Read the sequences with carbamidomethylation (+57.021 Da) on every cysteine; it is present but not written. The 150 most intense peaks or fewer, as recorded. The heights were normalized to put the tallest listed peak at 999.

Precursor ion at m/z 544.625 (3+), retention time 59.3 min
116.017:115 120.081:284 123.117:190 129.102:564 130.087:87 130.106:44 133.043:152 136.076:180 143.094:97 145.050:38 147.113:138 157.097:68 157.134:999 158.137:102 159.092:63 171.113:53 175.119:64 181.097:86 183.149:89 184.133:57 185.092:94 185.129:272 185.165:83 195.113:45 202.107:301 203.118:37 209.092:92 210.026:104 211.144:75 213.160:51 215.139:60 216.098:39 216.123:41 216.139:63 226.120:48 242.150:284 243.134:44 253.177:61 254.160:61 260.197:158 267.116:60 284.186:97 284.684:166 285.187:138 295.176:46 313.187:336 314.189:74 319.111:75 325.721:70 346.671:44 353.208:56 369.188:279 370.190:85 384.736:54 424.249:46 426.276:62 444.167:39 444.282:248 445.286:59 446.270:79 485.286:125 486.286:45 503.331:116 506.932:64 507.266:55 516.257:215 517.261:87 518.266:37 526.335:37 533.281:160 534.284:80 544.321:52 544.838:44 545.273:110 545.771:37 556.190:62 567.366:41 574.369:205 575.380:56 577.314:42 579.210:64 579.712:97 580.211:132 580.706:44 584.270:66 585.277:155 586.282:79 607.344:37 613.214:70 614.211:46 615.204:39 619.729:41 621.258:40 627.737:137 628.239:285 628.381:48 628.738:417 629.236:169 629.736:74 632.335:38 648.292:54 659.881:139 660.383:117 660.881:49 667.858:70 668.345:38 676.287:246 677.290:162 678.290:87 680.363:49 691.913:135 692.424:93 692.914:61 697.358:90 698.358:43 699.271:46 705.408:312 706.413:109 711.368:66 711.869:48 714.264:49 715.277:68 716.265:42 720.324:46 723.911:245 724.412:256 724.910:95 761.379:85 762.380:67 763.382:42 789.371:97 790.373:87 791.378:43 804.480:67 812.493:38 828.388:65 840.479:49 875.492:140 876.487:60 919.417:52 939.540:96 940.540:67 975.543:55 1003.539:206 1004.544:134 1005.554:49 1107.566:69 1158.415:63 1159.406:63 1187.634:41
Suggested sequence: LPSAGVGDMVMATVRK
Confidence: 90%
Share of listed intensity explained: 16%
Cleavages seen: 11 of 15
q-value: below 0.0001
From protein: 60S ribosomal protein L23 (Esi_0174_0048, D8LGN4)
Location: 52-67
Order not shown by the fragments: G5-V6, G7-D8, T13-R15
Fragment matches:
y(1) 147.113
y(4) 503.331
y(5) 574.369
y(6) 705.408
y(6)++ 353.208
y(7) 804.480
y(10) 1107.566
y(12)++ 632.335
y(13)++ 667.858
y(14)++ 711.368
y(15)+++ 506.932
b(2) 211.144
b(8) 697.358
b(9) 828.388
y(1)-H2O 129.102
y(1)-NH3 130.087
a(2) 183.149
y(1)-H2O iso1 130.106
y(15)+++ iso1 507.266
b(8) iso1 698.358
y(6) iso1 706.413
y(14)++ iso1 711.869

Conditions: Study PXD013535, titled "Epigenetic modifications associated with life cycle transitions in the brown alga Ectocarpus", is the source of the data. The biological material was derived from Ectocarpus siliculosus. The sample: strain: Ec32; material: histones from isolated nuclei; extract: acid-extracted histones, SDS-PAGE gel band, protease digest. The digest was prepared with trypsin. Instrument: Q Exactive HF-X, HCD.